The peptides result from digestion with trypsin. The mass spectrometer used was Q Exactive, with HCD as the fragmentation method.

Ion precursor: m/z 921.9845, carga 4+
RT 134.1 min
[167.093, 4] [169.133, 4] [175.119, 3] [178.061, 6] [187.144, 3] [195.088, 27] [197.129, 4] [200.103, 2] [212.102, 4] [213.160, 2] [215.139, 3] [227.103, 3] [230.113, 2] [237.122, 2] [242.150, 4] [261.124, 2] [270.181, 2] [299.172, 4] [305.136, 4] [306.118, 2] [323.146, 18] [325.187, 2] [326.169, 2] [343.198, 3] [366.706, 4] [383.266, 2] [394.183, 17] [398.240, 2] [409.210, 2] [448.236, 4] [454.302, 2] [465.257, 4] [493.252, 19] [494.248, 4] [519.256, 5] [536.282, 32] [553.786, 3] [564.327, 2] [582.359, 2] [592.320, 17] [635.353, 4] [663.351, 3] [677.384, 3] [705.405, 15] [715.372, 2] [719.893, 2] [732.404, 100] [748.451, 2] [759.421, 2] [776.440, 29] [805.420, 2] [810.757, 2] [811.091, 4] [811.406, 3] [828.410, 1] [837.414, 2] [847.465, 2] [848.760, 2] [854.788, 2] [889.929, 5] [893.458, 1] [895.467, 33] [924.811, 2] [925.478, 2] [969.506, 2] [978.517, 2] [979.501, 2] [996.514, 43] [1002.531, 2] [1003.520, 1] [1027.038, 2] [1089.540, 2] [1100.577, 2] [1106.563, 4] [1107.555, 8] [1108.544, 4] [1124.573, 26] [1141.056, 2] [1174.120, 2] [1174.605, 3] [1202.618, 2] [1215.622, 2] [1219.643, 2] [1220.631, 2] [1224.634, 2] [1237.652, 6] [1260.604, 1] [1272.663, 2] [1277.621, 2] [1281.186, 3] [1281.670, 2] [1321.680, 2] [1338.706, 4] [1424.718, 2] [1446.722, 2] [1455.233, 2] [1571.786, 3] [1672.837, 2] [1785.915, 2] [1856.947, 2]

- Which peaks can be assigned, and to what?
  y1+ = 175.119, y4+ = 536.282, y5+ = 635.353, y6+ = 732.404, y6++ = 366.706, y7+ = 895.467, y7++ = 448.236, y8+ = 996.514, y9+ = 1124.573, y10+ = 1237.652, y11+ = 1338.706, y24++ = 1455.233, b2+ = 195.088, b3+ = 323.146, b4+ = 394.183, b5+ = 493.252, b6+ = 592.320, b7+ = 705.405, b8+ = 776.440, b10+ = 1002.531, b14++ = 719.893, b19++ = 1027.038, b20++ = 1100.577, b22++ = 1224.634, b23++ = 1281.186, y4-NH3+ = 519.256, y6-NH3+ = 715.372, y9-H2O+ = 1106.563, y9-NH3+ = 1107.555, y9-H2O++ = 553.786, y10-H2O+ = 1219.643, y10-NH3+ = 1220.631, y11-NH3+ = 1321.680, y24-NH3++ = 1446.722, b3-H2O+ = 305.136, b3-NH3+ = 306.118, b8-NH3+ = 759.421, b22-H2O++ = 1215.622, b23-NH3++ = 1272.663, a2+ = 167.093, a5+ = 465.257, a6+ = 564.327, a8+ = 748.451, int(PV-CO) = 169.133, int(TL-CO) = 187.144, int(PV) = 197.129, int(QA) = 200.103, int(QT-H2O) = 212.102, int(VL) = 213.160, int(TL) = 215.139, int(PE) = 227.103, int(QT) = 230.113, int(LQ) = 242.150, int(YP) = 261.124, int(AVV) = 270.181, int(QAV) = 299.172, int(TLQ-H2O) = 325.187, int(PEV) = 326.169, int(TLQ) = 343.198, int(AVVL) = 383.266, int(QAVV) = 398.240, int(PEVTVH) = 663.351

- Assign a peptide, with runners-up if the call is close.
  GHQAVVLAPEVTVHIKEEDFFTLQTYPVPYTR
Confidence: very strong, 99%

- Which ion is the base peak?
  It is y6+ at m/z 732.404: the last 6 residues (PVPYTR), charge 1+.

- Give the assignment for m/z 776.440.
  Ion b8+ is the peak at m/z 776.440: the first 8 residues (GHQAVVLA), charge 1+.

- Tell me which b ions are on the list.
  b2, b3, b4, b5, b6, b7, b8, b10, b14, b19, b20, b22 and b23.